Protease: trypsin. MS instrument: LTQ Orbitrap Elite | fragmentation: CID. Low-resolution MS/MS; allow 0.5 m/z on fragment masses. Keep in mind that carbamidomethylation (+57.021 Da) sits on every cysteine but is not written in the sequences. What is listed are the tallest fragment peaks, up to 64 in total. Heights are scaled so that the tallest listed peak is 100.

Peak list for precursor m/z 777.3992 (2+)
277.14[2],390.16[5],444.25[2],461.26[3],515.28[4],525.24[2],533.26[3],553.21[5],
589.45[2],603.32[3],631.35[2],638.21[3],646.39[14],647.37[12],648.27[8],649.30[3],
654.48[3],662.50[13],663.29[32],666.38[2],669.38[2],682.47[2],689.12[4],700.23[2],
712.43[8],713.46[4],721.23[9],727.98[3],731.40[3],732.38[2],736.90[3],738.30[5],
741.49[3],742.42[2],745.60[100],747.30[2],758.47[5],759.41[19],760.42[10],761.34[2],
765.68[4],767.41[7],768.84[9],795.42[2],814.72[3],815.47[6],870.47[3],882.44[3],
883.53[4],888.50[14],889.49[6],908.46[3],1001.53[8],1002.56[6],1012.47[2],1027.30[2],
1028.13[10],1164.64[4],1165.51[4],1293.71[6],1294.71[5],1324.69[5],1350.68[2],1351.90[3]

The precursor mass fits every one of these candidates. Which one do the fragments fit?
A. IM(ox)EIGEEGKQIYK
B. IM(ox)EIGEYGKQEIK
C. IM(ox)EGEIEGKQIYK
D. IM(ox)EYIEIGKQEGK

IM(ox)EYIEIGKQEGK, choice D.

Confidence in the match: 0.99
Assigned peaks:
390.16 → b3
444.25 → y4-17
461.26 → y4
525.24 → a4
553.21 → b4
589.45 → y5
646.39 → y6
666.38 → b5
721.23 → y12^2
741.49 → y7-18
759.41 → y7
760.42 → y7 isotope
795.42 → b6
870.47 → y8-18
888.50 → y8
889.49 → y8 isotope
908.46 → b7
1001.53 → y9
1002.56 → y9 isotope
1164.64 → y10
1165.51 → y10 isotope
1293.71 → y11
1294.71 → y11 isotope
1350.68 → b11